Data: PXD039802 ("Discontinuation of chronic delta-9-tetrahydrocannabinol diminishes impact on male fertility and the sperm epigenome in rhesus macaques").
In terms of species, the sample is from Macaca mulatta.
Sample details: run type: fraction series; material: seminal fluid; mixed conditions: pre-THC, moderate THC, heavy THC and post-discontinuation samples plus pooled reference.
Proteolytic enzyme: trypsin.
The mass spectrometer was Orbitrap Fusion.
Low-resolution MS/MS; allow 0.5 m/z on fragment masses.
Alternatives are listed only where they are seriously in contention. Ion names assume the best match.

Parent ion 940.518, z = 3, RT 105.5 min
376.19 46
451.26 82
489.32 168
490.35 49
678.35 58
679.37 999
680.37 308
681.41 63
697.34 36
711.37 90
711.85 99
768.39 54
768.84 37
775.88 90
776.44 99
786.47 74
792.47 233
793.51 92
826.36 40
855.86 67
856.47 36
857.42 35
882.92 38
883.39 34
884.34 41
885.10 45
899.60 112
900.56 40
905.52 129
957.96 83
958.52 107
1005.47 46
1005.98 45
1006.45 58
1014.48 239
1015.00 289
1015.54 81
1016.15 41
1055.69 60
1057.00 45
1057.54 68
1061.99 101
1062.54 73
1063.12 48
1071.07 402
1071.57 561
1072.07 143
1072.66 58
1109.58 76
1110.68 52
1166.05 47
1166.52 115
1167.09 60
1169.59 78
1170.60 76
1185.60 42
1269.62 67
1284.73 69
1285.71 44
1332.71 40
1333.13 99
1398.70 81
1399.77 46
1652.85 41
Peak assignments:
mz,ion
451.26,y1 +K(tmtpro)
679.37,y3 +PM
792.47,y4 +L
905.52,y5 +L
1109.58,y7 +GF
1269.62,y8 +C(cam)
1398.70,y9 +E
768.84,y10^2 +H
882.92,y12^2 +N(deam)N
1166.52,y18^2
376.19,b1 +(tmtpro)-A
489.32,b2 +I
786.47,b5 +PSI
899.60,b6 +I
1055.69,b8 +GV
1284.73,b10 +N(deam)N
711.85,b11^2 +H
775.88,b12^2 +E
855.86,b13^2 +C(cam)
884.34,b14^2 +G
957.96,b15^2 +F
1015.00,b16^2 +L
1071.57,b17^2 +L
1185.60,b19^2 +PM
1005.47,b16-H2O^2
1061.99,b17-H2O^2
490.35,b2 isotope
680.37,y3 isotope
793.51,y4 isotope
900.56,b6 isotope
1285.71,b10 isotope
1399.77,y9 isotope
Possible identities:
* (tmtpro)-AIPSIIGVN(deam)NHEC(cam)GFLLPMK(tmtpro) (50%)
* (tmtpro)-AIPSIIGVNN(deam)HEC(cam)GFLLPMK(tmtpro) (50%)
The fragments leave the site open.
Source protein: Carboxylic ester hydrolase (CES5A, F7AIM4)
Residues: 362-381
Neutral mass: 2818.532 Da